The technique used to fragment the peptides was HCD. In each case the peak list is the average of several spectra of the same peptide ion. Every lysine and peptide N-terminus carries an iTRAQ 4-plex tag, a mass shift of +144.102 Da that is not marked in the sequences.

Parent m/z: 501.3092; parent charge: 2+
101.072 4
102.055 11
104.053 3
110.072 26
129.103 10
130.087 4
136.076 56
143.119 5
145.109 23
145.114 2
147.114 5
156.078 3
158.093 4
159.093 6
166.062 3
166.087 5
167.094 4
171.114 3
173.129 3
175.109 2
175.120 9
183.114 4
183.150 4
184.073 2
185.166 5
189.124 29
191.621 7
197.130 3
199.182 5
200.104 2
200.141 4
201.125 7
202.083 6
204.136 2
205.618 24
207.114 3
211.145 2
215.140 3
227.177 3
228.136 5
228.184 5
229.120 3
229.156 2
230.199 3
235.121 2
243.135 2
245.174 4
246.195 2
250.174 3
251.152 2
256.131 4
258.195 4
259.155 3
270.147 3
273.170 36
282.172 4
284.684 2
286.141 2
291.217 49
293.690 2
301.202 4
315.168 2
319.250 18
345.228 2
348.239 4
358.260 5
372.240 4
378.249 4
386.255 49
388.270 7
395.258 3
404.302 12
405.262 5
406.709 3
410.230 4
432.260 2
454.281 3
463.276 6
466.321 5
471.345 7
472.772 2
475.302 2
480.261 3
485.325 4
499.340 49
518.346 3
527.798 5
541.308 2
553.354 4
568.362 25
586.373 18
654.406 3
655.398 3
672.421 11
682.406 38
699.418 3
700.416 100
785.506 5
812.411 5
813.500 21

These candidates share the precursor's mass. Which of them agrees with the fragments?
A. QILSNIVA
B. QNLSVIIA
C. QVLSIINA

Best fit: A

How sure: secure
Peak annotations: 700.416 -> b5, 386.255 -> b2, 499.340 -> b3, 682.406 -> b5-H2O, 273.170 -> b1, 189.124 -> y2, 568.362 -> b4-H2O, 145.109 -> cleaved tag, 813.500 -> b6, 586.373 -> b4, 672.421 -> a5, 471.345 -> a3, 201.125 -> int. LS, 202.083 -> int. SN, 358.260 -> a2, 785.506 -> a6, 199.182 -> int. IL-CO, 228.136 -> int. NI, 183.114 -> int. LS-H2O, 101.072 -> Imm-Q, 200.141 -> int. NI-CO, 245.174 -> a1, 171.114 -> y2-H2O, 173.129 -> int. LS-CO, 227.177 -> int. IL, 184.073 -> int. SN-H2O, 315.168 -> int. LSN